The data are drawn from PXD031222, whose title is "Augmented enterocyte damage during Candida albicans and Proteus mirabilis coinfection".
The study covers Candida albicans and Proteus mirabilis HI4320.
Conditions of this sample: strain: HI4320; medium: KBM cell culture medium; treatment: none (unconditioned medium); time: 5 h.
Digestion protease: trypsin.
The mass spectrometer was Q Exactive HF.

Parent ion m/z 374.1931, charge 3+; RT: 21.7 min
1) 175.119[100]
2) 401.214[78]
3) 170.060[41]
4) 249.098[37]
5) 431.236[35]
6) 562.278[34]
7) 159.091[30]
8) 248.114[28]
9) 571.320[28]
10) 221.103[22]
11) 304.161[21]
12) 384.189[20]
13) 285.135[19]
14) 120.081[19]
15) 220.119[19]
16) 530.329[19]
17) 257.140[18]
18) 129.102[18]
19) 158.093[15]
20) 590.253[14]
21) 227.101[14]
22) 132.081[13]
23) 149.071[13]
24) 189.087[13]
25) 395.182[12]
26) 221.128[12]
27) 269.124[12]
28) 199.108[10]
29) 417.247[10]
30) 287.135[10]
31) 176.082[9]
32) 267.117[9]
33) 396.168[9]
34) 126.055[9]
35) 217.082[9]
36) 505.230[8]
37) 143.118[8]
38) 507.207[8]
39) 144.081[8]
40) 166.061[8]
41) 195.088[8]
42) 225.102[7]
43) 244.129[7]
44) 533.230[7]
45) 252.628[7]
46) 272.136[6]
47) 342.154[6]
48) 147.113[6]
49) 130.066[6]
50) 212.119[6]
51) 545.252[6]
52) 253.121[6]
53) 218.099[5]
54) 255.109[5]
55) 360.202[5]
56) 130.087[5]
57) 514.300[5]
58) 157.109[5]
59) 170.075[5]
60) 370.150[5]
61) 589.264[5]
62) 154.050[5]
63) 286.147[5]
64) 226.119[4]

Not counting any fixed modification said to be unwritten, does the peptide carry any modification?
Modifications to report: none.

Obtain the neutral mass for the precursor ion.
The expression (m/z − 1.00728) × 3 evaluates to 1119.557 Da.

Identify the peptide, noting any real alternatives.
QHFHGLPER
Reliability: 99%
Alternatives: n/a

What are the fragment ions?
{"y1": 175.12, "y2": 304.16, "y3": 401.21, "y4": 514.30, "y5": 571.32, "y1-H2O": 157.11, "y1-NH3": 158.09, "y2-NH3": 287.14, "y3-NH3": 384.19, "b2-H2O": 248.11, "b2-NH3": 249.10, "b3-H2O": 395.18, "b3-NH3": 396.17, "b4-NH3": 533.23, "b4-NH3^2+": 267.12, "b5-H2O": 589.26, "b5-NH3": 590.25, "HG internal": 195.09, "PE-CO internal": 199.11, "PE internal": 227.10, "HF-CO internal": 257.14, "HF internal": 285.14, "FHG internal": 342.15, "imm. F": 120.08}

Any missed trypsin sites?
There are none.

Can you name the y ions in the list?
y1, y2, y3, y4 and y5.